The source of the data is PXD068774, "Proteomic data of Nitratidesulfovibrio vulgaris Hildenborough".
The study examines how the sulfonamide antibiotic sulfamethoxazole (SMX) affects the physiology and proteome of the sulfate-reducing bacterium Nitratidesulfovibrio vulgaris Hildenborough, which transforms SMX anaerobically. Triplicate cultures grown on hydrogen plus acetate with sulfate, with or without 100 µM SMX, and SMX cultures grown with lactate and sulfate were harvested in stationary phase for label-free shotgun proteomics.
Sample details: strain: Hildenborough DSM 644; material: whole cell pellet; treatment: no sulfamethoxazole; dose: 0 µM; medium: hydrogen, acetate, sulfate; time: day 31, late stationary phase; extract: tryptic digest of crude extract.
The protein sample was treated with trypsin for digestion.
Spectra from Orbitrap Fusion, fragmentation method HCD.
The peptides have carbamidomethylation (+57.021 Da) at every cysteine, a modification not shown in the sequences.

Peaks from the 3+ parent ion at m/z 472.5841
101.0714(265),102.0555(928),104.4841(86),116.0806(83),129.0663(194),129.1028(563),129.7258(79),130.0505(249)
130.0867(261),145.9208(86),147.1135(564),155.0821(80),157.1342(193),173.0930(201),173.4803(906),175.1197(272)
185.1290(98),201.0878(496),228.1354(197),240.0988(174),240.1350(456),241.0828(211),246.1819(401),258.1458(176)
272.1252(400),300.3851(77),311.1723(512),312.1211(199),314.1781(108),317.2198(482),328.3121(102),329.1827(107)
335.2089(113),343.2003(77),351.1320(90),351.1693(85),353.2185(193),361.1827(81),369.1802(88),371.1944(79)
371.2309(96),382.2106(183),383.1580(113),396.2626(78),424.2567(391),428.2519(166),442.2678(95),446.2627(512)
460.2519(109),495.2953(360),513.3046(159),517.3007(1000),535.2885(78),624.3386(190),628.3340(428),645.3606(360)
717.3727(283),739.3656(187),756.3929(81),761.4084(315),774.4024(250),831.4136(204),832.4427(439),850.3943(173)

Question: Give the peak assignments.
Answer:
m/z 147.1135: y1 +K
m/z 246.1819: y2 +V
m/z 317.2198: y3 +A
m/z 446.2627: y4 +E
m/z 517.3007: y5 +A
m/z 645.3606: y6 +Q
m/z 774.4024: y7 +E
m/z 258.1458: b2 +EK
m/z 371.2309: b3 +I
m/z 442.2678: b4 +A
m/z 513.3046: b5 +A
m/z 129.1028: y1-18
m/z 130.0867: y1-17
m/z 428.2519: y4-18
m/z 628.3340: y6-17
m/z 314.1781: y6-18^2+
m/z 756.3929: y7-18
m/z 240.1350: b2-18
m/z 353.2185: b3-18
m/z 424.2567: b4-18
m/z 495.2953: b5-18
m/z 624.3386: b6-18
m/z 102.0555: a1
m/z 157.1342: int. IA-28
m/z 173.0930: int. AE-28
m/z 185.1290: int. IA
m/z 201.0878: int. AE
m/z 272.1252: int. AAE
m/z 371.1944: int. AEAV
m/z 101.0714: Imm-Q

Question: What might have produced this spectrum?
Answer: EKIAAEEQAEAVK
Confidence: 99%

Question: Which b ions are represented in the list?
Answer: b2, b3, b4 and b5.

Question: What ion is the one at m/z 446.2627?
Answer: Assignment for m/z 446.2627: y4, i.e. the last 4 residues (EAVK), charge 1+.

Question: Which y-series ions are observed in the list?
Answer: y1, y2, y3, y4, y5, y6 and y7.